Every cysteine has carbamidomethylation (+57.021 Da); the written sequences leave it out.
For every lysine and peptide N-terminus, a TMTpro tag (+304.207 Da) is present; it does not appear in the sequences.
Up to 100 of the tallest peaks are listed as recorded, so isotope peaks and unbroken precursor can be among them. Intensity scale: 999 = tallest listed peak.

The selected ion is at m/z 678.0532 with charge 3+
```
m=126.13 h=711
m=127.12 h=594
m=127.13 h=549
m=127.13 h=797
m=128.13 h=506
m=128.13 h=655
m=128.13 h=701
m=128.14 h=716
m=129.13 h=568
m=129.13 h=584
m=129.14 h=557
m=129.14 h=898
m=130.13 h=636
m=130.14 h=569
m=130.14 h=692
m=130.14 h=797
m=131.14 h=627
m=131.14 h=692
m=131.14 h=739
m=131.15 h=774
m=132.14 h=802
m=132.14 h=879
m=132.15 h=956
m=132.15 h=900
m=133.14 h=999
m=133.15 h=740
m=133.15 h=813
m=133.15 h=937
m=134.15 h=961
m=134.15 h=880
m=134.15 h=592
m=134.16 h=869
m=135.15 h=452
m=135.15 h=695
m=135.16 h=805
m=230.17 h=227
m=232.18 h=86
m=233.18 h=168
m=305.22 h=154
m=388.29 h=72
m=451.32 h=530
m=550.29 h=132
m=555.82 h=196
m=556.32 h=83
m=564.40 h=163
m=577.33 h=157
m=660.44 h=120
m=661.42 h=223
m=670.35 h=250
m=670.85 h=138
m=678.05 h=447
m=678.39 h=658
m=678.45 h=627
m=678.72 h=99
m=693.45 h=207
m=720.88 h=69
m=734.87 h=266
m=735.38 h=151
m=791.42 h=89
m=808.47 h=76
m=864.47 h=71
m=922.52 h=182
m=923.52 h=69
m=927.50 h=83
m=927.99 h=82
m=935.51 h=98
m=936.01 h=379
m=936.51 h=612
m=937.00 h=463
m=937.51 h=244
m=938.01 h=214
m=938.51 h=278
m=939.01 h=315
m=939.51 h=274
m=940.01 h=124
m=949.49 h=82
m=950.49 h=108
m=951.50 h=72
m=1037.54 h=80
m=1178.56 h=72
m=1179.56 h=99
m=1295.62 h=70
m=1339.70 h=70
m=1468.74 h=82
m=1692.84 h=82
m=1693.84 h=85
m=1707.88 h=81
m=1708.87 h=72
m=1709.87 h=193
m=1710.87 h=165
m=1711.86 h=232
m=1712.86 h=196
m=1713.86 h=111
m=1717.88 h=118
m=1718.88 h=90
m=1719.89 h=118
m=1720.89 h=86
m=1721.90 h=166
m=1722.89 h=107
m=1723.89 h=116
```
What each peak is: 451.32 -> y1 +K, 564.40 -> y2 +I, 693.45 -> y3 +E, 808.47 -> y4 +D, 922.52 -> y5 +N, 1037.54 -> y6 +D, 1295.62 -> y8 +EE, 555.82 -> b4^2+, 1339.70 -> b6 +ND, 670.35 -> b6^2+, 1468.74 -> b7 +E, 734.87 -> b7^2+, 791.42 -> b8^2+ +I, 678.05 -> p^3+, 305.22 -> whole tag, 126.13 -> tag reporter, 127.12 -> tag reporter, 127.13 -> tag reporter, 127.13 -> tag reporter, 128.13 -> tag reporter, 128.13 -> tag reporter, 128.13 -> tag reporter, 128.14 -> tag reporter, 129.13 -> tag reporter, 129.13 -> tag reporter, 129.14 -> tag reporter, 129.14 -> tag reporter, 130.13 -> tag reporter, 130.14 -> tag reporter, 130.14 -> tag reporter, 130.14 -> tag reporter, 131.14 -> tag reporter, 131.14 -> tag reporter, 131.14 -> tag reporter, 131.15 -> tag reporter, 132.14 -> tag reporter, 132.14 -> tag reporter, 132.15 -> tag reporter, 132.15 -> tag reporter, 133.14 -> tag reporter, 133.15 -> tag reporter, 133.15 -> tag reporter, 133.15 -> tag reporter, 134.15 -> tag reporter, 134.15 -> tag reporter, 134.15 -> tag reporter, 134.16 -> tag reporter, 135.15 -> tag reporter, 135.15 -> tag reporter, 135.16 -> tag reporter, 556.32 -> b4^2+ isotope, 670.85 -> b6^2+ isotope, 678.39 -> p^3+ isotope, 678.72 -> p^3+ 2nd isotope, 735.38 -> b7^2+ isotope, 923.52 -> y5 isotope
Peptide call: KEEDNDEIK
Conf.: confident, 99%
Mods: only the fixed ones
Theoretical neutral mass: 2031.1306 Da
Precursor mass error: +3.5 ppm
Explained intensity: 80%
Cleavages seen: 7 of 8
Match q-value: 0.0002
Protein: Cysteine and histidine-rich domain-containing protein 1 (CHORDC1, Q9UHD1)
Taxon: Homo sapiens
Observed mass: 2031.138 Da
Residues whose order the peaks leave open: none

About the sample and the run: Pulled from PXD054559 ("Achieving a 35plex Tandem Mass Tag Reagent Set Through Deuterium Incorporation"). The sample analysed here came from Homo sapiens. Proteins were proteolysed with trypsin. MS2 fragmentation method: HCD.